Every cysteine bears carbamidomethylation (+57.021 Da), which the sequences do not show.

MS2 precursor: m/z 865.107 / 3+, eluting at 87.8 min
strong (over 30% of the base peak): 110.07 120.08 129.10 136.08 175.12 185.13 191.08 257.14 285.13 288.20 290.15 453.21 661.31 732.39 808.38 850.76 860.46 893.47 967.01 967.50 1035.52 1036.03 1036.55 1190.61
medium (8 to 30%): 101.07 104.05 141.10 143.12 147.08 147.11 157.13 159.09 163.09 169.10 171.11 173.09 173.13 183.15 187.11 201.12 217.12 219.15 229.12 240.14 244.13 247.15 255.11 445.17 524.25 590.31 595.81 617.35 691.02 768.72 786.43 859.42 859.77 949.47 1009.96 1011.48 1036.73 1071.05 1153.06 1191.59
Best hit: [Carbamyl]-FVYAHFPINASISNEKDSIEIR (confidence 0.90)
Elemental formula: C117H177N31O36
Monoisotopic mass: 2592.2973 Da
Explained intensity: 55%
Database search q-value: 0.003
Protein: Large ribosomal subunit protein uL6 alpha-beta domain-containing protein (AXG93_1913s1940, A0A176WLA8)
Position in protein: 95-116
Organism: Marchantia polymorpha
What each peak is:
110.07 H immonium
120.08 F immonium
136.08 Y immonium
163.09 a1
173.13 internal-SI-CO
175.12 y1
191.08 b1
201.12 internal-SI
257.14 internal-HF-CO
285.13 internal-HF
288.20 y2
290.15 b2
453.21 b3
524.25 b4
595.81 y10++
617.35 y5
661.31 b5
732.39 y6
768.72 y20+++
808.38 b6
859.42 p-NH3+++
893.47 y16++
967.01 y17++
1035.52 y18++
1071.05 y19++
1190.61 y10

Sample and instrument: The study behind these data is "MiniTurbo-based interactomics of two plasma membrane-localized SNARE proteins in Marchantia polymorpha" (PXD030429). Taxonomy: Marchantia polymorpha. Protease for the digest: trypsin. MS instrument: Q Exactive | fragmentation: HCD.